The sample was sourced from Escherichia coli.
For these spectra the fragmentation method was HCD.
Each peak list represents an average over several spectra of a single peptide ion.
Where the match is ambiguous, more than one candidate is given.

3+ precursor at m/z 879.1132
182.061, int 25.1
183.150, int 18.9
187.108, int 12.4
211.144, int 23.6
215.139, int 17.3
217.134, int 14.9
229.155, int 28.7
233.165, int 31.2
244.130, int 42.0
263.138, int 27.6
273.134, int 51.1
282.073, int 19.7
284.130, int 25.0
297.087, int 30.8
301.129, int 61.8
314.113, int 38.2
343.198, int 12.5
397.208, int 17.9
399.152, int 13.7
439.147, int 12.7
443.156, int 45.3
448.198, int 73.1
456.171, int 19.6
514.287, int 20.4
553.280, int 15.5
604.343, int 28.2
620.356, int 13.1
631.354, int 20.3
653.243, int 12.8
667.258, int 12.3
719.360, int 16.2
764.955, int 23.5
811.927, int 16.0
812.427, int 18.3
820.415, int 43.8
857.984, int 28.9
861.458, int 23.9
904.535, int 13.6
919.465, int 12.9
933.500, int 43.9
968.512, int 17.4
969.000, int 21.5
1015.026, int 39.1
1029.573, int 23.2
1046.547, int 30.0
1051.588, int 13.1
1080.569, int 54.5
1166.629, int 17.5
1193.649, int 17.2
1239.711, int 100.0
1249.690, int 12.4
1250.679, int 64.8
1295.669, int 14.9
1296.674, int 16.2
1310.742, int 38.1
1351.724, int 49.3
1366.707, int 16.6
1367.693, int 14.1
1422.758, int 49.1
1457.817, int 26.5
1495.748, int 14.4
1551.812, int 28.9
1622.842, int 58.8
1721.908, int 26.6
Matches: {"WD[Methyl]EVGVDVVAEATGLFLTDETARK": "70%", "WDE[Methyl]VGVDVVAEATGLFLTDETARK": "30%"}
Species: Escherichia coli
Interpreted peaks (best match):
1250.679,y11
1622.842,y15
1080.569,y9
1351.724,y12
1422.758,y13
933.500,y8
820.415,y7
1046.547,y20^2+
1551.812,y14
604.343,y5
1721.908,y16
861.458,y16^2+
969.000,y18^2+ M+1
812.427,y15^2+ M+1
968.512,y18^2+
1193.649,y10
719.360,y6
811.927,y15^2+
343.198,internal ATGL